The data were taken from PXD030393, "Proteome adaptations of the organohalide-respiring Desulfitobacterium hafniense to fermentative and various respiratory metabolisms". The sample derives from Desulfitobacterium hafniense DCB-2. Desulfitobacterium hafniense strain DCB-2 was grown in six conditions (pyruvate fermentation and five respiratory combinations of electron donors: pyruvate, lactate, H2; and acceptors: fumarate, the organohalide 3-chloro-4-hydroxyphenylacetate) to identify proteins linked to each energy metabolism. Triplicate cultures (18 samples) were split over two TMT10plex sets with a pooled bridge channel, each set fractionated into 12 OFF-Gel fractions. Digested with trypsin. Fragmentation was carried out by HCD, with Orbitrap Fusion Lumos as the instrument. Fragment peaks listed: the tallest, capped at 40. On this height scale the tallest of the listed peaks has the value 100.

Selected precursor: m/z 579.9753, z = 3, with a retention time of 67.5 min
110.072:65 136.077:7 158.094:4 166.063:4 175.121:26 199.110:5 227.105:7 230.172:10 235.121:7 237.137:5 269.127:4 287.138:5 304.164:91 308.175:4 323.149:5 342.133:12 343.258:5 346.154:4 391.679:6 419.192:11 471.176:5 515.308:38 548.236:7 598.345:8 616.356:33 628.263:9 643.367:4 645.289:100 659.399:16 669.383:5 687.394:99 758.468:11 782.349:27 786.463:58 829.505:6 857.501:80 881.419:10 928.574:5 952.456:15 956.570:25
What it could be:
1) (+229.16)-LGDTAVAVHPEDER (99%)
Chemical formula: C71[13C]4H121N20[15N]O26; Theoretical neutral mass: 1736.8896 Da; Error: +8.3 ppm; Share of listed intensity explained: 97%; Bond coverage: 12 of 13; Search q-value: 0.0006; Protein: Valine--tRNA ligase (valS, B8FVG4); Protein positions: 227-240; Measured neutral mass: 1736.904 Da; Termini: one end was not made by the enzyme
Assignments: y(5) = 645.289, b(5) = 687.394, y(2) = 304.164, b(7) = 857.501, H immonium = 110.072, b(6) = 786.463, b(3) = 515.308, b(4) = 616.356, y(6) = 782.349, y(1) = 175.121, b(8) = 956.570, a(5) = 659.399, y(8) = 952.456, PED internal = 342.133, a(6) = 758.468, y(3) = 419.192, tag ion = 230.172, y(7) = 881.419, y(5)-NH3 = 628.263, b(4)-H2O = 598.345, y(4) = 548.236, HP internal = 235.121, PE internal = 227.105, a(7) = 829.505, y(6)++ = 391.679, a(8) = 928.574, b(1) = 343.258, y(5)++ = 323.149, VH internal = 237.137, PE-CO internal = 199.110, PEDE internal = 471.176, y(2)-NH3 = 287.138, b(5)-H2O = 669.383, y(1)-NH3 = 158.094, AVH internal = 308.175